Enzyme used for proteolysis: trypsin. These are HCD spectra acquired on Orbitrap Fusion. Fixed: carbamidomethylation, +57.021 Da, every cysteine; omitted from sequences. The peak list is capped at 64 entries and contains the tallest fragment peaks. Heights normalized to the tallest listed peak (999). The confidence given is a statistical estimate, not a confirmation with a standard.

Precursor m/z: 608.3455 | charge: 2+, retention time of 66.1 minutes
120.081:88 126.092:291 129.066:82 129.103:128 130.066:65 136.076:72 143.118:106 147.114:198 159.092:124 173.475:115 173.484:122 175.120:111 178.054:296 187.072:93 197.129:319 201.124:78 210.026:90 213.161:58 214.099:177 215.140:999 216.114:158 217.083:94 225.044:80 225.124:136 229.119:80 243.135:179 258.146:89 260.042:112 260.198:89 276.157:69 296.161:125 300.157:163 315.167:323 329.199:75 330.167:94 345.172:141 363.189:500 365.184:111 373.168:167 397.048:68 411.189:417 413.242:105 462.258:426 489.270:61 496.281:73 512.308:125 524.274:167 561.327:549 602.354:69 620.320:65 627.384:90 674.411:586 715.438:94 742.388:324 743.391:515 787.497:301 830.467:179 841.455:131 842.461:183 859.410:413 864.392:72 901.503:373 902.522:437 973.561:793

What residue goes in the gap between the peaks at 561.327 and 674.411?
Measured gap 113.084 versus residue mass 113.084: a match to leucine or isoleucine (L/I).

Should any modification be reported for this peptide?
Nope.

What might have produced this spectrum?
EIADLLVVSEK
Probability: 99%

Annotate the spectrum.
147.11: y(1)
276.16: y(2)
363.19: y(3)
462.26: y(4)
561.33: y(5)
674.41: y(6)
787.50: y(7)
902.52: y(8)
973.56: y(9)
243.14: b(2)
129.10: y(1)-H2O
258.15: y(2)-H2O
329.20: y(6)-NH3++
225.12: b(2)-H2O
296.16: b(3)-H2O
411.19: b(4)-H2O
524.27: b(5)-H2O
215.14: a(2)
187.07: int(AD)
201.12: int(DL-CO)
213.16: int(LV)
217.08: int(SE)
229.12: int(DL)
300.16: int(IAD)
413.24: int(IADL)

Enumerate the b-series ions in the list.
b2.

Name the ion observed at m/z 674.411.
The peak at m/z 674.411 belongs to y(6), i.e. the last 6 residues (LVVSEK), charge 1+.

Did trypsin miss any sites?
Zero missed sites.

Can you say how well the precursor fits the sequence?
The deviation from the calculated m/z of 608.3452 is +0.5 ppm.